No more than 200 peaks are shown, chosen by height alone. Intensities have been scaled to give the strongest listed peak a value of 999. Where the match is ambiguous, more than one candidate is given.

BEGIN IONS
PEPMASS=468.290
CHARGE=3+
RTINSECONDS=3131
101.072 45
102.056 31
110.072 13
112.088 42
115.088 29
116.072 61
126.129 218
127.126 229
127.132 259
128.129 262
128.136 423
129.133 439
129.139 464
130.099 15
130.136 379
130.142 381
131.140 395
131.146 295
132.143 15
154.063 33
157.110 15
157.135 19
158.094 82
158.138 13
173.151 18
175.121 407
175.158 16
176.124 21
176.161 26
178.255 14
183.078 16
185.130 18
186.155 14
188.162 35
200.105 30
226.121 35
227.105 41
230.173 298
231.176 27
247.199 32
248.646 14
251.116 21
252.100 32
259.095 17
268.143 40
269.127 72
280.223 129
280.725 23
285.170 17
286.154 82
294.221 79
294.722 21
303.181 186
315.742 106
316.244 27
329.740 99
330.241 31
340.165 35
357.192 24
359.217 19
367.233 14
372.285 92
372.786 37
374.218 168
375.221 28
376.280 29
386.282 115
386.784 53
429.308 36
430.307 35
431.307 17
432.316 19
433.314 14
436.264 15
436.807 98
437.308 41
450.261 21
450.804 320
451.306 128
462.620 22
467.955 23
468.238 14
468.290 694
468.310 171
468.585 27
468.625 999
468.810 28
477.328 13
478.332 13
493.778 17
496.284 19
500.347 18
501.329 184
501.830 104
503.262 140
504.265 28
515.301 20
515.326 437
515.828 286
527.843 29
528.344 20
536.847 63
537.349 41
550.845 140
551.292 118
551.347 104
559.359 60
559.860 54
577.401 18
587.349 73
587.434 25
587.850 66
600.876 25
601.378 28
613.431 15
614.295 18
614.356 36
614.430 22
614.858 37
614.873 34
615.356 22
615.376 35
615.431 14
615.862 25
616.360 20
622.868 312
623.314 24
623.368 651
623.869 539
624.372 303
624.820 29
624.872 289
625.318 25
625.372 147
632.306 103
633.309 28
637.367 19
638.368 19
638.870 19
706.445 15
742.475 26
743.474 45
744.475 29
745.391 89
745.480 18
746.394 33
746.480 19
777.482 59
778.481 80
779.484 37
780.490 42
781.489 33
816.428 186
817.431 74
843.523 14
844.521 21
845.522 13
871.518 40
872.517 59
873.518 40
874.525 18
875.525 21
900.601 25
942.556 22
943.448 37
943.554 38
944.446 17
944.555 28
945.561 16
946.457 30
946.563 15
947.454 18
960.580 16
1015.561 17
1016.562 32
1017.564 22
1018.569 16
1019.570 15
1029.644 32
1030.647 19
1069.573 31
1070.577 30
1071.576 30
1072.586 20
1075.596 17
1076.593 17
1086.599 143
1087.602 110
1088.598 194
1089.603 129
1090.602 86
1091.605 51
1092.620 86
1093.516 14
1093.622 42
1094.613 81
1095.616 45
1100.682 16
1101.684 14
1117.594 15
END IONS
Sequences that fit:
1. (+229.16)-K(+229.16)ALEEAQR: almost certain
Modified residues: a TMT 6/10/11-plex tag on the N-terminus and a TMT 6/10/11-plex tag on K1; Chemical formula: C55[13C]8H109N15[15N]2O18; Calculated mass: 1401.8346 Da; Matched intensity: 56%; Bond coverage: 7 of 7; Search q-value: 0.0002; Protein match: Precorrin-4 C11-methyltransferase (Dhaf_1298, B8G236); Residues: 31-38; Protein's organism: Desulfitobacterium hafniense; Measured neutral mass: 1401.848 Da; Residues the ladder does not order: none
Ion assignments:
101.072  immonium Q
102.056  immonium E
112.088  immonium R-17
126.129  reporter ion
127.126  reporter ion
127.132  reporter ion
128.129  reporter ion
128.136  reporter ion
129.133  reporter ion
129.139  reporter ion
130.136  reporter ion
130.142  reporter ion
131.140  reporter ion
131.146  reporter ion
132.143  reporter ion isotope
157.110  y1-18
158.094  y1-17
175.121  y1
176.124  y1 isotope
230.173  whole tag
231.176  whole tag isotope
285.170  y2-18
286.154  y2-17
294.221  b1^2
294.722  b1^2 isotope
303.181  y2
329.740  b2^2
330.241  b2^2 isotope
357.192  y3-17
374.218  y3
375.221  y3 isotope
386.282  b3^2
386.784  b3^2 isotope
450.804  b4^2
451.306  b4^2 isotope
468.290  precursor^3
468.625  precursor^3 isotope
503.262  y4
504.265  y4 isotope
515.326  b5^2
515.828  b5^2 isotope
550.845  b6^2
551.347  b6^2 isotope
587.434  b1
614.295  y5-18
614.873  b7^2
615.376  b7^2 isotope
632.306  y5
633.309  y5 isotope
745.391  y6
746.394  y6 isotope
816.428  y7
817.431  y7 isotope
900.601  b4
1029.644  b5
1030.647  b5 isotope
1100.682  b6
1101.684  b6 isotope

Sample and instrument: The sample analysed here came from Desulfitobacterium hafniense DCB-2. Digested with trypsin. Instrument: Orbitrap Fusion Lumos (fragmentation by HCD).